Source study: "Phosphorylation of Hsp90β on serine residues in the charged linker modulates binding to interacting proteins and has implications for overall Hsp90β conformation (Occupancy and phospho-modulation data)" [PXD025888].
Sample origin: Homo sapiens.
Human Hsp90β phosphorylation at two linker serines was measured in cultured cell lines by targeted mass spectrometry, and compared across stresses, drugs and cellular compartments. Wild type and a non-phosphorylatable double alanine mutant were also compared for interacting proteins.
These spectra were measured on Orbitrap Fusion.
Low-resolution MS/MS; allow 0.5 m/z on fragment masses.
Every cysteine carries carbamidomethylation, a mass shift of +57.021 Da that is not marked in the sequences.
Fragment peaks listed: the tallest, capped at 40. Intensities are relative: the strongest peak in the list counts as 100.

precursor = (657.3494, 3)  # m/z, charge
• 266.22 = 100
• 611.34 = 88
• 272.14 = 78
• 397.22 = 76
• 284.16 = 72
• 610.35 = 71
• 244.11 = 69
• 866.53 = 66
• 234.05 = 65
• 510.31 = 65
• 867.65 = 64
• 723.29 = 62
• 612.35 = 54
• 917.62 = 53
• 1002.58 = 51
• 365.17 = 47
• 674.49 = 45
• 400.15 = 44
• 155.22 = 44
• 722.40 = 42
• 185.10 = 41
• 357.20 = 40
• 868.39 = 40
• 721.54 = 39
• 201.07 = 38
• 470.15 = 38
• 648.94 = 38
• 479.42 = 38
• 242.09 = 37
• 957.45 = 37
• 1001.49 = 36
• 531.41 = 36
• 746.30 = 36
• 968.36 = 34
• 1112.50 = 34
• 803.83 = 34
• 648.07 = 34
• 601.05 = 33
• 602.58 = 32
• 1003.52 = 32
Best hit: K[+8.0142]VENEDMNK[+8.0142]DQILLEK[+8.0142], probability 0.99
Mods: a heavy SILAC label on K1, a heavy SILAC label on K9 and a heavy SILAC label on K16 | Mass error: +0.6 ppm | Intensity explained: 42% | Cleavages seen: 13 of 15 | Precursor neutral mass: 1969.026 Da
Peak assignments: {"y3": 397.22, "y2": 284.16, "b10^2": 610.35, "y7": 866.53, "y4": 510.31, "b6": 723.29, "y15^2": 917.62, "y8": 1002.58, "b3": 365.17, "b11^2": 674.49, "y1": 155.22, "y14^2": 868.39, "y12^2": 746.30, "b8": 968.36, "y13^2": 803.83, "y8 13C": 1003.52}